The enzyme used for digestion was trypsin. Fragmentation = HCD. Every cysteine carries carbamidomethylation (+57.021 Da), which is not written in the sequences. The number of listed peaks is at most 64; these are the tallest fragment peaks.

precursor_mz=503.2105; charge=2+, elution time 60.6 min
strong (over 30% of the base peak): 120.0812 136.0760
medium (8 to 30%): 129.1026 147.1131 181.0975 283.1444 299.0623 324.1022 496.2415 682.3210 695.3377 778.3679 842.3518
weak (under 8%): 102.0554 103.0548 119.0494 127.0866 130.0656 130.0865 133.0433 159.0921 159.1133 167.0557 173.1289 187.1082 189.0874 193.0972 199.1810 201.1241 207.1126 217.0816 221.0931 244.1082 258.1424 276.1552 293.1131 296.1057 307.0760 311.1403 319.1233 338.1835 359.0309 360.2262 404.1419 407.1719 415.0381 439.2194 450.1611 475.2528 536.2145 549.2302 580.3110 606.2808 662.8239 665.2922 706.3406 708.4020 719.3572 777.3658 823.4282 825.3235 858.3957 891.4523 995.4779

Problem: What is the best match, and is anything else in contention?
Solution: YCWGYEK
Posterior probability: 0.99

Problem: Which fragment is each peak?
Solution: 102.0554 (imm E); 129.1026 (y1-H2O+); 130.0865 (y1-NH3+); 133.0433 (imm C(cam)); 136.0760 (imm Y); 147.1131 (y1+); 159.0921 (imm W); 193.0972 (GY-CO internal); 221.0931 (GY internal); 244.1082 (WG internal); 258.1424 (y2-H2O+); 276.1552 (y2+); 293.1131 (YE internal); 296.1057 (a2+); 324.1022 (b2+); 404.1419 (CWG internal); 407.1719 (WGY internal); 439.2194 (y3+); 496.2415 (y4+); 536.2145 (WGYE internal); 665.2922 (y5-NH3+); 682.3210 (y5+); 825.3235 (y6-NH3+); 842.3518 (y6+)